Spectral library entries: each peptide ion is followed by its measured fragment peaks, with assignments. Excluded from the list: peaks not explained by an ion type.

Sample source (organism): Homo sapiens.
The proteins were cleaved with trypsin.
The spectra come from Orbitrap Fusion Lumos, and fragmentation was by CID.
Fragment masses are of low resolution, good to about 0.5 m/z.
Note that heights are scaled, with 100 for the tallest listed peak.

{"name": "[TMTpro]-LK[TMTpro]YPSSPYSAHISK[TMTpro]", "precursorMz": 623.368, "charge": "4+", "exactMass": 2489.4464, "peak_list": [[651.70, 100, "y(3) or b(12)(3+)"], [538.37, 100, "y(2)"], [614.31, 91, "b(11)(3+)"], [852.16, 68, "b(10)(2+)"], [843.18, 29, "b(10)-H2O(2+)"], [507.57, 29, "b(3)(2+)"], [539.37, 22, "y(2)+i"], [681.02, 17, "b(13)(3+)"], [556.21, 14, "b(4)(2+)"], [451.32, 12, "y(1)"], [394.83, 11, "y(4)(2+)"], [739.47, 9, "y(11)(2+)"], [604.00, 4, "y(8)(2+)"], [452.31, 4, "y(1)+i"]]}
How sure: very strong, 99%

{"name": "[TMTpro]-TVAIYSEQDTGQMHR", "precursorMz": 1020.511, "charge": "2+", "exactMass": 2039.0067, "peak_list": [[729.36, 100, "y(6)"], [1311.72, 100, "b(9)"], [1351.61, 84, "y(11)"], [1011.60, 74, "precursor-H2O(2+)"], [689.45, 47, "b(4)"], [1188.56, 44, "y(10)"], [576.39, 42, "b(3)"], [1535.70, 41, "y(13)"], [1464.67, 33, "y(12)"], [1634.78, 31, "y(14)"], [852.53, 30, "b(5)"], [1352.60, 25, "y(11)+i"], [505.36, 23, "b(2)"], [1312.67, 21, "b(9)+i"], [972.46, 20, "y(8)"], [1068.60, 19, "b(7)"], [406.33, 18, "b(1)"], [1865.91, 18, "b(14)"], [730.35, 15, "y(6)+i"], [1189.56, 13, "y(10)+i"], [1536.75, 12, "y(13)+i"], [844.44, 12, "y(7)"], [1728.88, 11, "b(13)"], [939.51, 11, "b(6)"], [1101.50, 11, "y(9)"], [1465.60, 11, "y(12)+i"], [1635.81, 10, "y(14)+i"], [1196.76, 10, "b(8)"], [1050.58, 9, "b(7)-H2O"], [1597.77, 9, "b(12)"], [628.37, 8, "y(5)"], [1412.75, 7, "b(10)"], [477.30, 6, "a(2)"], [690.32, 6, "b(4)+i"], [661.45, 6, "a(4)"], [1334.59, 6, "y(11)-NH3"], [1866.91, 5, "b(14)+i"], [973.47, 5, "y(8)+i"], [712.32, 5, "y(6)-NH3"], [824.55, 5, "a(5)"], [487.30, 4, "b(2)-H2O"], [853.56, 4, "b(5)+i"], [1197.73, 4, "b(8)+i"]]}
How sure: very strong, 99%

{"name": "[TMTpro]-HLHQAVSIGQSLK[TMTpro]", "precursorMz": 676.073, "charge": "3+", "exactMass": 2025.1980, "peak_list": [[624.80, 100, "b(9)(2+)"], [587.02, 95, "b(8)-H2O(2+)"], [496.06, 93, "b(6)(2+)"], [836.53, 73, "y(5)"], [779.65, 71, "y(4) or b(12)-H2O(2+)"], [732.26, 63, "b(11)(2+)"], [451.28, 56, "y(1)"], [788.93, 53, "b(12)(2+)"], [564.43, 43, "y(2)"], [651.44, 42, "y(3)"], [1036.61, 35, "y(7)"], [596.32, 23, "b(8)(2+)"], [452.30, 23, "y(1)+i"], [633.52, 14, "y(3)-H2O"], [819.53, 12, "y(5)-NH3"], [667.85, 9, "y(10)(2+)"], [762.53, 9, "y(4)-NH3"], [949.77, 7, "y(6)"], [736.80, 6, "y(11)(2+)"]]}
How sure: very strong, 99%